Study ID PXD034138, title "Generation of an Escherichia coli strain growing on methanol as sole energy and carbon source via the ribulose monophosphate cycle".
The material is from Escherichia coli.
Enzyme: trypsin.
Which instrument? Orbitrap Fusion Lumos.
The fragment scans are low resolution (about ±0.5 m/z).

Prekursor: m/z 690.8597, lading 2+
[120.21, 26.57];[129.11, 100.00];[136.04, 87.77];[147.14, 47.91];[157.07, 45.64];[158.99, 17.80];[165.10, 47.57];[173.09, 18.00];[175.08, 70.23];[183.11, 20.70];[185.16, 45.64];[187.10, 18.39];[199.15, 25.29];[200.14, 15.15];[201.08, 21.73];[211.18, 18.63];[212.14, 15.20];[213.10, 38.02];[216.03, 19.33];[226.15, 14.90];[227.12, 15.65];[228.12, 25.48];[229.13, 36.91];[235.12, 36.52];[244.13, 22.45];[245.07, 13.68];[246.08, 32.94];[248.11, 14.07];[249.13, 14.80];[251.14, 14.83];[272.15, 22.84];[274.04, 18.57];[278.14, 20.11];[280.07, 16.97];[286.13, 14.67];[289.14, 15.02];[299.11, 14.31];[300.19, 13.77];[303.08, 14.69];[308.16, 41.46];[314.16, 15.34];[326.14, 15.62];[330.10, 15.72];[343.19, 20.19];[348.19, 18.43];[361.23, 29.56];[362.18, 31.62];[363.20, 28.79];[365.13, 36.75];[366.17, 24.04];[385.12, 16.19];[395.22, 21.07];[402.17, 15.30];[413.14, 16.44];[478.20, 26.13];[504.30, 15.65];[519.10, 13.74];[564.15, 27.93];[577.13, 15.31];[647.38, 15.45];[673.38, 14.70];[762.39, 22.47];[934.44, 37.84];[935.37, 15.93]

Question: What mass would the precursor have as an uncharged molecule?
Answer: With 1.00728 as the proton mass, (m/z − 1.00728) × 2 = 1379.705 Da.

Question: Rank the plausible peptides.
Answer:
* LAYVGDVVGTGSSR - 99%

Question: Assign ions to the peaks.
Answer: 136.04 [immonium Y]; 157.07 [a2]; 175.08 [y1]; 185.16 [b2]; 244.13 [y2-H2O]; 330.10 [b3-H2O]; 348.19 [b3]; 504.30 [b5]; 564.15 [y6]; 762.39 [y8]; 934.44 [y10]; 935.37 [y10 13C]

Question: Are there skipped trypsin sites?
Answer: Count: 0.

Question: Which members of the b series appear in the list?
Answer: b2, b3 and b5.

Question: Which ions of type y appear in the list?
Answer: y1, y6, y8 and y10.